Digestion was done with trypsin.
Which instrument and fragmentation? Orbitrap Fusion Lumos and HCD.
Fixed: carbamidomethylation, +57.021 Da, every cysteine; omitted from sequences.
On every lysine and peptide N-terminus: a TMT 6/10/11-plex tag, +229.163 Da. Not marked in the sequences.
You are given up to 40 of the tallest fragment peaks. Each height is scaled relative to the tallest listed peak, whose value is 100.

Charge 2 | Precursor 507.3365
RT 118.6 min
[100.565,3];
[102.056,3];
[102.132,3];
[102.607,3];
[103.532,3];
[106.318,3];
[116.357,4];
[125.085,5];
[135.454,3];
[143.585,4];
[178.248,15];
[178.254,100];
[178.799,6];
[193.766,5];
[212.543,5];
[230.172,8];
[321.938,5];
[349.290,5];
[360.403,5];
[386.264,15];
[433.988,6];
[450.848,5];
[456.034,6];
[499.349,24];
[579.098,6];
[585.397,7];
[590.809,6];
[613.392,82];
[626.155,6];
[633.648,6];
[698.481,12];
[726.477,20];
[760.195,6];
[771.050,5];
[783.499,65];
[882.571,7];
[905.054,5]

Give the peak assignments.
b4+	613.392
b6+	783.499
b3+	499.349
b5+	726.477
b2+	386.264
a5+	698.481
tag ion	230.172
a4+	585.397
b7+	882.571

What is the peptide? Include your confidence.
#1 VGLNLGVL (prob. 98%)